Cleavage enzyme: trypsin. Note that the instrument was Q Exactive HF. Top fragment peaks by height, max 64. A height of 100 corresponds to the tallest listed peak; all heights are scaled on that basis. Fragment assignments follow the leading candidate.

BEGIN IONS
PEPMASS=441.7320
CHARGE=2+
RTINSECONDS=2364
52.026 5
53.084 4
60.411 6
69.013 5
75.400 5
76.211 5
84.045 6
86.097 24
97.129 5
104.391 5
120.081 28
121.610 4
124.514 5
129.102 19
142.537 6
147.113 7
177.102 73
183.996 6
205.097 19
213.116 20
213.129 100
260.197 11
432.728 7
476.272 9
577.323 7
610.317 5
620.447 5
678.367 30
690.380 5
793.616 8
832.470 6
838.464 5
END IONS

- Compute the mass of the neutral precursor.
  From (m/z − 1.00728) × 2 we get 881.449 Da.

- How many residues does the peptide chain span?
  8 residues.

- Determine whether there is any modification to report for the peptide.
  No reportable modification.

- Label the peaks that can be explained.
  [(84.045, "imm. E-H2O"), (86.097, "imm. L/I"), (120.081, "imm. F"), (129.102, "y1-H2O"), (147.113, "y1"), (177.102, "a2"), (205.097, "b2"), (260.197, "y2"), (432.728, "precursor-H2O++"), (476.272, "y4"), (577.323, "y5"), (678.367, "y6")]

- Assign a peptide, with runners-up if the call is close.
  GFTTSELK (confidence 0.99)

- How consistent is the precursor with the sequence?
  Calculation gives m/z 441.7320, hence an error of 0.0 ppm.